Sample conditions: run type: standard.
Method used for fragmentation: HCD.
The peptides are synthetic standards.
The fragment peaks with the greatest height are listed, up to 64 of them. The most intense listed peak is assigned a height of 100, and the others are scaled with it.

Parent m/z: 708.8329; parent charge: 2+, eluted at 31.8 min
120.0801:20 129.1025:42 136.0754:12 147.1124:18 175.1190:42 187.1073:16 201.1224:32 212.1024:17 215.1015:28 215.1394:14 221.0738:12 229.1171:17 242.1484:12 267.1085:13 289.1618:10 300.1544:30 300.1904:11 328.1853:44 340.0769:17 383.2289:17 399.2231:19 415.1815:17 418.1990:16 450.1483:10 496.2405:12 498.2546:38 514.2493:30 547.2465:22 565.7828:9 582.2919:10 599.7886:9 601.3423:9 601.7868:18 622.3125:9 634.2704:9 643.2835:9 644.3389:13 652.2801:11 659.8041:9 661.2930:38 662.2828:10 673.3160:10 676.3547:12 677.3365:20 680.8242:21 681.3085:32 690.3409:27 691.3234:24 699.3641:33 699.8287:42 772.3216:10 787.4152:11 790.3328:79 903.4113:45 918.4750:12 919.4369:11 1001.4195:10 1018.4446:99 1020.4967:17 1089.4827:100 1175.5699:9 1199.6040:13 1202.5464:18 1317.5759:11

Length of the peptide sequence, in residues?
It contains 12 residues.

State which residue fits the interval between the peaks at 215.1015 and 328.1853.
Subtraction gives 113.0838, which matches the residue mass of leucine or isoleucine (L/I) (113.0841).

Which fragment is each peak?
175.1190 y1 +R
289.1618 y2 +N
418.1990 y3 +E
547.2465 y4 +E
661.2930 y5 +N
790.3328 y6 +E
903.4113 y7 +I
1018.4446 y8 +D
1089.4827 y9 +A
1202.5464 y10 +I
601.7868 y10(2+)
1317.5759 y11 +D
215.1015 b2 +VD
328.1853 b3 +I
399.2231 b4 +A
514.2493 b5 +D
643.2835 y5-H2O
772.3216 y6-H2O
1001.4195 y8-NH3
496.2405 b5-H2O
187.1073 a2
300.1904 a3
699.8287 parent-H2O(2+)
201.1224 int. DI-CO
229.1171 int. DI
300.1544 int. DIA
415.1815 int. DIAD

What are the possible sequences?
VDIADIENEENR
Match probability: 99%
Alternative assignments: none

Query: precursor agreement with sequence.
Computed m/z 708.8337, giving -1.1 ppm error.

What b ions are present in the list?
b2, b3, b4 and b5.

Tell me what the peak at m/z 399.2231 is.
The identity of the m/z 399.2231 peak is b4: the first 4 residues (VDIA), charge 1+.

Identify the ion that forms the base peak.
The peak at m/z 1089.4827 is y9: the last 9 residues (ADIENEENR), charge 1+.